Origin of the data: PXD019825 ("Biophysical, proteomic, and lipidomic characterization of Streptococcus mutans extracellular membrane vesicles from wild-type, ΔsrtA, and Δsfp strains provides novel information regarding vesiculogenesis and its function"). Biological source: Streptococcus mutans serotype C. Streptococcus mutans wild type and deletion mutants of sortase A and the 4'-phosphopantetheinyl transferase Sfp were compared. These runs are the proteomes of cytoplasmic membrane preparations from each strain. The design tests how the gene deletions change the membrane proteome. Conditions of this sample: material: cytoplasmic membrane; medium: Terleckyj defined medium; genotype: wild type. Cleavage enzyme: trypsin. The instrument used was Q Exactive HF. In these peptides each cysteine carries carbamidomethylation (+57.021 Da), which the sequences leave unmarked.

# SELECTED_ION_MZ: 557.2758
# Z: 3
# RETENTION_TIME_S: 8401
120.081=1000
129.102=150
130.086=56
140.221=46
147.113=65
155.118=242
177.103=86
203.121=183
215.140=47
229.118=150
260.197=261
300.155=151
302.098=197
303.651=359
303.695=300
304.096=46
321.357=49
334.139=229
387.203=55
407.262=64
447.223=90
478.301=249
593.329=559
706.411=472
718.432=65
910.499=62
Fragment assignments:
mz,ion
147.113,y1 +K
260.197,y2 +L
407.262,y3 +F
478.301,y4 +A
593.329,y5 +D
706.411,y6 +I
910.499,y8 +GF
129.102,y1-18
130.086,y1-17
203.121,a2
229.118,internal LD
300.155,internal GEL
302.098,internal DGE
304.096,internal MDG
334.139,internal DAF
447.223,internal FIDA
120.081,imm. F
Match: VMDGELDGFIDAFLK
Confidence in the match: 99%
Modifications: none; Calculated monoisotopic mass: 1668.8069 Da; Cleavages seen: 7 of 14; Organism: Streptococcus mutans; Precursor neutral mass: 1668.806 Da